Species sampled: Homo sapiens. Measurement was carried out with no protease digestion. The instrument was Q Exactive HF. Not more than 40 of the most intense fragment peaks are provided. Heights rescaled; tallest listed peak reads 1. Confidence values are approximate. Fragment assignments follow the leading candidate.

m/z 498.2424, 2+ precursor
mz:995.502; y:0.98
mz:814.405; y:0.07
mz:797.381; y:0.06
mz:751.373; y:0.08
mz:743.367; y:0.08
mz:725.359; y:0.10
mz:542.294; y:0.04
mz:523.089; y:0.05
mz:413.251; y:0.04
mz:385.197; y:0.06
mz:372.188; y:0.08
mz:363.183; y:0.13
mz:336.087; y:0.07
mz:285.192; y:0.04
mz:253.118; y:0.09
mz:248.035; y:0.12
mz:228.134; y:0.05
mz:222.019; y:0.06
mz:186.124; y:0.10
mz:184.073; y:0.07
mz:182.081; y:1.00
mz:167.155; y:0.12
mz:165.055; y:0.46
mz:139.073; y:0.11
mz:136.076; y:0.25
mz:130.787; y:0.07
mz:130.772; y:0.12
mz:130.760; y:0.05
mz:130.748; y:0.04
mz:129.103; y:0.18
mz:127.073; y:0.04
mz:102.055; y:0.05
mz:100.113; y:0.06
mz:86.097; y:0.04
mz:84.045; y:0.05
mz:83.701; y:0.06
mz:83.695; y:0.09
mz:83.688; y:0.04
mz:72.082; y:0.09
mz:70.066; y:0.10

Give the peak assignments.
182.081	y1
253.118	y2
186.124	b2
285.192	b3
413.251	b4
542.294	b5
743.367	b7
372.188	b7++
814.405	b8
725.359	b7-H2O
363.183	b7-H2O++
797.381	b8-NH3
228.134	int(VQ)
72.082	imm V
84.045	imm E-H2O
102.055	imm E
136.076	imm Y

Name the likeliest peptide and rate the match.
GKVQENSAY
Certainty: 98%

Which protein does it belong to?
Nucleolar complex protein 2 homolog (NOC2L, Q9Y3T9), residues 575 to 583.